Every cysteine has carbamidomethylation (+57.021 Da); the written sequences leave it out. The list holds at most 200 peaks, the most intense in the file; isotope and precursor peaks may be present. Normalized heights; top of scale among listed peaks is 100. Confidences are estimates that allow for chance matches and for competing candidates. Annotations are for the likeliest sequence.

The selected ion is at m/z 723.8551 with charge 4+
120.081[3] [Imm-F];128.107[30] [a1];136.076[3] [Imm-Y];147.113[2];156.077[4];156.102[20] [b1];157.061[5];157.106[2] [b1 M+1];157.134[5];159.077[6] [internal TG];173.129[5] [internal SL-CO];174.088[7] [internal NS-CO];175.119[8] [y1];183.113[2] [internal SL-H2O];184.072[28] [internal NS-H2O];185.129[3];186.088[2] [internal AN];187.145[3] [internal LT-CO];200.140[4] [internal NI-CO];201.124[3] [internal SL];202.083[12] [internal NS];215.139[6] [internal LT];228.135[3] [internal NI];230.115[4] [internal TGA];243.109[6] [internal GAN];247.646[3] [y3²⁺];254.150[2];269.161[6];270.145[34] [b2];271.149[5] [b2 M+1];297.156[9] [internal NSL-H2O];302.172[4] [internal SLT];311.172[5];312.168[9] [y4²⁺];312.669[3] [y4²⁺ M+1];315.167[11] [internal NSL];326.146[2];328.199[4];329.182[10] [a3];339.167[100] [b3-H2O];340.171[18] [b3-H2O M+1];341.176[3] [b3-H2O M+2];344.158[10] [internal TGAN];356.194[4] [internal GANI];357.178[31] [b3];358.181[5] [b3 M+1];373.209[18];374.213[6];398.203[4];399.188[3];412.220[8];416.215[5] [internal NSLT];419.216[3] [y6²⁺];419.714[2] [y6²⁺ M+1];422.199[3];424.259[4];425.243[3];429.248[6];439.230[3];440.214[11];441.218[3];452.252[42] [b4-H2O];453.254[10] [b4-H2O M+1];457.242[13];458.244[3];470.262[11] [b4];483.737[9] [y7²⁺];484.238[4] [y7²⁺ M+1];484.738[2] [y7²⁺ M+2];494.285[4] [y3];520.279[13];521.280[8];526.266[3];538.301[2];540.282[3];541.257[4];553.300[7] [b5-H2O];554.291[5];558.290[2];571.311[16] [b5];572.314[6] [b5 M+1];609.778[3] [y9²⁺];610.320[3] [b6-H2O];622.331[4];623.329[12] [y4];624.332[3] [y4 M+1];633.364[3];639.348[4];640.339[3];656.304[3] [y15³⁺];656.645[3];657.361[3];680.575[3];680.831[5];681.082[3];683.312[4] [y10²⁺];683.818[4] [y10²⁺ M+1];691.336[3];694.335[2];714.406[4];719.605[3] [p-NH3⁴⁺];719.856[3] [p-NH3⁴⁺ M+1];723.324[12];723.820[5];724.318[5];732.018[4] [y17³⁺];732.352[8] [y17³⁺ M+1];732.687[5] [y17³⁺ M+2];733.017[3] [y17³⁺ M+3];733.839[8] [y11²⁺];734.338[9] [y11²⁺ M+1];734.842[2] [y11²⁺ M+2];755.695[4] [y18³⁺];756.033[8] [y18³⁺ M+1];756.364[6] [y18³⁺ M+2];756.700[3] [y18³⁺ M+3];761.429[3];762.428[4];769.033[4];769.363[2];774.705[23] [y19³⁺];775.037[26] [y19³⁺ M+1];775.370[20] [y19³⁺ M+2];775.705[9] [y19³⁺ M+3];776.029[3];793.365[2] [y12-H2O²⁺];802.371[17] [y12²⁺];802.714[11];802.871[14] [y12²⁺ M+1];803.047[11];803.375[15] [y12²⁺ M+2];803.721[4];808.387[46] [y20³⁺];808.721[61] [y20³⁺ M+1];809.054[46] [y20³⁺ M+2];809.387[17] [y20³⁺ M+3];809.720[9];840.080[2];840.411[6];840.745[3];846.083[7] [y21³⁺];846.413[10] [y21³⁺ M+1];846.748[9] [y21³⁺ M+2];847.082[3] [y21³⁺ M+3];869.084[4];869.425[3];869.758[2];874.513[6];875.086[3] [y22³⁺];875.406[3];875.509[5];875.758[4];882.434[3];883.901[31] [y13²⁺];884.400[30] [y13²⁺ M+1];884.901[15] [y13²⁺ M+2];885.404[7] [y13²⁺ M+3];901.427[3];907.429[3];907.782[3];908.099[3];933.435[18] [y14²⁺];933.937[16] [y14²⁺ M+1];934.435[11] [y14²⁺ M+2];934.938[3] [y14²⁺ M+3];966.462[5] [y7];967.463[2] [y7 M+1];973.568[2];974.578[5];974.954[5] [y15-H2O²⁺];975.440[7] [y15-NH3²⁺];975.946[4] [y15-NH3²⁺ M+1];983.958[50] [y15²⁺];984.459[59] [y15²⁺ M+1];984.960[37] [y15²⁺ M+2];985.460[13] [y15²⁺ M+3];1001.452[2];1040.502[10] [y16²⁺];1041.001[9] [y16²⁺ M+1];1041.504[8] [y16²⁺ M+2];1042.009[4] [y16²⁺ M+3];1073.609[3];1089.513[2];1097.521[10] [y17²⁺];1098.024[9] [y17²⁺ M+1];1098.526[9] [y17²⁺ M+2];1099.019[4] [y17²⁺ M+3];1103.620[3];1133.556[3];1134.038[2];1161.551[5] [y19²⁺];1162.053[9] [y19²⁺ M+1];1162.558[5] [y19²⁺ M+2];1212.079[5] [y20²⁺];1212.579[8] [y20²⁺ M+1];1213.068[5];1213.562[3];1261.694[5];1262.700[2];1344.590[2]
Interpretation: [+42.0106]-INSLTGANITVYHTFHDEVDEYRR
ID confidence: firm, 99%
Modifications: acetylation on the N-terminus
Monoisotopic mass: 2891.3838 Da
Explained intensity: 79%
Cleavages seen: 20 of 23
Protein match: DNA-dependent metalloprotease SPRTN (SPRTN, Q9H040)
Species: Homo sapiens
Order taken from the database: H16-D17, V19-D20, Y22-R23

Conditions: The sample derives from Homo sapiens. The peptides result from digestion with trypsin. Fragmentation mode: HCD.